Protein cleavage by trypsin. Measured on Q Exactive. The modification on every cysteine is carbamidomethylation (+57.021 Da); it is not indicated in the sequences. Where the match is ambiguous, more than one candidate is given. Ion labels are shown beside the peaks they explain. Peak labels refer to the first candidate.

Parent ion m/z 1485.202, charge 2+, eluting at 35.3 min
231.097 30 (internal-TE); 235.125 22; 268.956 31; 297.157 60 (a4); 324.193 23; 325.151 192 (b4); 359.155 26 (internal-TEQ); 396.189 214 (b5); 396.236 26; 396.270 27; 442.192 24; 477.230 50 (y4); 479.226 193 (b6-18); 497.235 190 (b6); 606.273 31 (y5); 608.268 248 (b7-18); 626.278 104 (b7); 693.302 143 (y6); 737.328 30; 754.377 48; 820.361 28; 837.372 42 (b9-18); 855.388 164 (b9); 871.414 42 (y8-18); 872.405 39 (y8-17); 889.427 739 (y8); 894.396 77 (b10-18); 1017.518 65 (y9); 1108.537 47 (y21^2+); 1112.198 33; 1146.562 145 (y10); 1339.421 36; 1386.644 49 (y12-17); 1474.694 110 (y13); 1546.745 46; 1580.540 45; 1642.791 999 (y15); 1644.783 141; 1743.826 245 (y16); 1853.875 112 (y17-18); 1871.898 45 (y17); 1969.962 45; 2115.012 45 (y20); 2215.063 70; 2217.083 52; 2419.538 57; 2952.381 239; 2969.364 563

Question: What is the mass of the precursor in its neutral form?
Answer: (m/z − 1.00728) × 2 = 2968.389 Da.

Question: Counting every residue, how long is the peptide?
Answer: 29 residues in total.

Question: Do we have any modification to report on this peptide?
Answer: Yes, it bears cyclisation to pyroglutamate on the N-terminus.

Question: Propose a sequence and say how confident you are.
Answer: [Gln->pyro-Glu]-QAAAATEQTGSVQTPAAQEEKPVSENSEK (0.99)

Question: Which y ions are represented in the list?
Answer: y4, y5, y6, y8, y9, y10, y13, y15, y16, y17, y20 and y21.

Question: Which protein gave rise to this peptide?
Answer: Ion-translocating oxidoreductase complex subunit E (rnfE, A0A0B7GRE1, Treponema phagedenis), residues 216 to 244.